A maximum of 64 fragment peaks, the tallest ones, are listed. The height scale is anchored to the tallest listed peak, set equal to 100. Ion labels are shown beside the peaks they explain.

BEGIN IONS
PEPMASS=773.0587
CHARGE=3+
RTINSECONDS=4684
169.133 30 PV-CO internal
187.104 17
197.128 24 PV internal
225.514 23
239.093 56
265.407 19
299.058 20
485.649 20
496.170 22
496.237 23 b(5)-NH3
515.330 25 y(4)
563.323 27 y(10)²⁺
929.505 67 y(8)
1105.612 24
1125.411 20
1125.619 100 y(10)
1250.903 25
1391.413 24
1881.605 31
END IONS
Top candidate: QGDVITEYQGTPVEDAVVLQR
Match confidence: about even, 60%

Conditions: Origin (species): Nitrospira moscoviensis. Experimental condition: run type: fraction series; strain: M-1; genome: NZ_CP011801.1; material: cells; medium: NOB mineral salts medium with nitrite; setting: membrane bioreactor, steady state; extract: soluble protein fraction, high pH reversed-phase fractionated; fraction: high pH fraction 3. Digest: trypsin. Recorded on Q Exactive.